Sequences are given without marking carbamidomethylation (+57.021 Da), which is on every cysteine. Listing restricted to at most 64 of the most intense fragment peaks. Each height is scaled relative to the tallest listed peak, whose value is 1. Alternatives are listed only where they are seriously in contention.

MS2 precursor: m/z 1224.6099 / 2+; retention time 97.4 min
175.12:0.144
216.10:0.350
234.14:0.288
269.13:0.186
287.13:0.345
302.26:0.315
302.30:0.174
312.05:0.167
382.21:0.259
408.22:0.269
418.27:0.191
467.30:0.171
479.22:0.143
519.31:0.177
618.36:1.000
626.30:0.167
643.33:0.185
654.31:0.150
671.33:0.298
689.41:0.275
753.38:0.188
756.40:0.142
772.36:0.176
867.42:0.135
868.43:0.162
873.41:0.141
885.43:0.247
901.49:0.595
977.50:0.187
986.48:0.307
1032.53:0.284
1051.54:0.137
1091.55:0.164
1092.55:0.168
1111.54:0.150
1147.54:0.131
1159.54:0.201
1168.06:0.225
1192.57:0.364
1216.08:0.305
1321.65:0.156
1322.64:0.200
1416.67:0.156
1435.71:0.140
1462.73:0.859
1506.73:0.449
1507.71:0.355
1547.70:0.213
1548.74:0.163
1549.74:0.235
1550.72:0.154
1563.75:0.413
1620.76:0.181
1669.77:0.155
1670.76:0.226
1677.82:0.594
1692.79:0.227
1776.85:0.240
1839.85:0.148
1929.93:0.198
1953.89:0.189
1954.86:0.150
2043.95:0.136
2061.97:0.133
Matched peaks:
234.14  y2
382.21  b4
418.27  y4
519.31  y5
689.41  y7
756.40  b7
867.42  b8-H2O
868.43  b8-NH3
885.43  b8
901.49  y9
986.48  b9
1032.53  y10
1147.54  y11
1159.54  y22-NH3²⁺
1168.06  y22²⁺
1216.08  parent-NH3²⁺
1416.67  b13
1462.73  y14
1547.70  b14
1563.75  y15
1692.79  y16
1839.85  y17
1929.93  b18
1953.89  y18
Match: LPGNLNFETPFADMPN[Deamidated]GLTAISK, probability 98%
Elemental formula: C110H170N26O35S
Precursor error: +0.4 ppm
Matched intensity: 40%
Bonds covered: 14 of 22
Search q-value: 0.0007
Protein's organism: Ectocarpus siliculosus
Measured neutral mass: 2447.205 Da
Stretches of unproven order: P2-N4, P10-A12, P15-N16, G17-L18, A20-I21, S22-K23

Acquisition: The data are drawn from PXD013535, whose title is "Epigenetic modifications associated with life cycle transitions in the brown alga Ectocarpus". Source organism: Ectocarpus siliculosus. Conditions of this sample: strain: Ec32; material: histones from isolated nuclei; extract: acid-extracted histones, SDS-PAGE gel band, protease digest. Protein digestion was performed with trypsin. Instrument: Q Exactive HF-X; fragmentation: HCD.